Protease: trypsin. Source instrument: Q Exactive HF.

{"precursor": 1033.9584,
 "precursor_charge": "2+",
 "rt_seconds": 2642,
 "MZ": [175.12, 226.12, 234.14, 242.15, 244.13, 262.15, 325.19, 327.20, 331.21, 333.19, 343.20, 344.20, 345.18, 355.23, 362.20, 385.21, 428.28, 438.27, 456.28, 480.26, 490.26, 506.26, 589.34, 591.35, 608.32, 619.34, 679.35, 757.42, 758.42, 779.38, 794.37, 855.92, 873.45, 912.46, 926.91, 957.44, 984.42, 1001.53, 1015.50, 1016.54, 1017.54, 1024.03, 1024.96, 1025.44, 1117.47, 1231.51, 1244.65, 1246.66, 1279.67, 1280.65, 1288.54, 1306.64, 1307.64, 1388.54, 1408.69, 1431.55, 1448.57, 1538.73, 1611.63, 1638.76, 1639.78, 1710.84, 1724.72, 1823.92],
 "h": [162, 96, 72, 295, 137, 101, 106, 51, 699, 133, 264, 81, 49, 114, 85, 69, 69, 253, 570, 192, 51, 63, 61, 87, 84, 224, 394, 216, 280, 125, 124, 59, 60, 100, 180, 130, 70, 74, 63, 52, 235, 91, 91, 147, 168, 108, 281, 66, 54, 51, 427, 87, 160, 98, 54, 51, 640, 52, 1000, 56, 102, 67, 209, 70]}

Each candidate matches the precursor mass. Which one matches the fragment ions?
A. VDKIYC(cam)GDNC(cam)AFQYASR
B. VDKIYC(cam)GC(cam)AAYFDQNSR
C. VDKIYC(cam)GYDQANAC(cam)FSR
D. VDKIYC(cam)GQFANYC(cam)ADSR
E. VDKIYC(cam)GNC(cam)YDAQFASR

E, that is, VDKIYC(cam)GNC(cam)YDAQFASR.

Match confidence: confident
Assigned peaks:
175.12	y1
244.13	internal DK
262.15	y2
325.19	b3-H2O
333.19	y3
343.20	b3
428.28	a4
438.27	b4-H2O
456.28	b4
480.26	y4
591.35	a5
608.32	y5
619.34	b5
679.35	y6
779.38	b6
794.37	y7
926.91	y15^2
957.44	y8
984.42	y16^2
1024.96	precursor-H2O^2
1025.44	precursor-NH3^2
1117.47	y9
1231.51	y10
1288.54	y11
1431.55	y12-NH3
1448.57	y12
1611.63	y13
1724.72	y14